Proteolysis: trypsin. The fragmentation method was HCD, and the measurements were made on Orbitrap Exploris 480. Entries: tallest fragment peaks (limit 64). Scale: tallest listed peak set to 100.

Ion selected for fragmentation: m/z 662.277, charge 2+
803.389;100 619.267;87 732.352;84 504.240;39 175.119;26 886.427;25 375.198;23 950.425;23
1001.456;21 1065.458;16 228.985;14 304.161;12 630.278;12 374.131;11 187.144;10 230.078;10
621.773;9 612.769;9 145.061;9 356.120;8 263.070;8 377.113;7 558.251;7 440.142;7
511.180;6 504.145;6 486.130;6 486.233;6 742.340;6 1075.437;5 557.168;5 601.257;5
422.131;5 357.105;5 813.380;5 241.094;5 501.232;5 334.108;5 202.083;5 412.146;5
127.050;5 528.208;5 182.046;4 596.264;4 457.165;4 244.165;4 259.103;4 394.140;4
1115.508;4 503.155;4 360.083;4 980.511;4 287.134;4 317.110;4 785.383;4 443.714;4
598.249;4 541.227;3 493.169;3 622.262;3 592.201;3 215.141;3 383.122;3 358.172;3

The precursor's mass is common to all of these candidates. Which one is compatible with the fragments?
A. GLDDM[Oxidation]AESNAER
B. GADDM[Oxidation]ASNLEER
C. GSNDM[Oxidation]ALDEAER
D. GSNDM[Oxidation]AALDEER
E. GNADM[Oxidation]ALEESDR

GSNDM[Oxidation]ALDEAER (C). Matched fragment ions of the b and y series: 3 for A, 3 for B, 13 for C, 10 for D and 2 for E.

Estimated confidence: 99%
Ion assignments:
- 175.119: y1
- 304.161: y2
- 375.198: y3
- 504.240: y4
- 619.267: y5
- 732.352: y6
- 803.389: y7
- 950.425: y8
- 1065.458: y9
- 145.061: b2
- 259.103: b3
- 374.131: b4
- 592.201: b6
- 287.134: y2-17
- 358.172: y3-17
- 486.233: y4-18
- 601.257: y5-18
- 785.383: y7-18
- 886.427: y8-64
- 1001.456: y9-64
- 127.050: b2-18
- 241.094: b3-18
- 356.120: b4-18
- 357.105: b4-17
- 457.165: b5-64
- 503.155: b5-18
- 528.208: b6-64
- 630.278: precursor-64^2
- 202.083: internal-SN
- 230.078: internal-ND
- 263.070: internal-DM[Oxidation]
- 317.110: internal-SND
- 334.108: internal-DM[Oxidation]A
- 377.113: internal-NDM[Oxidation]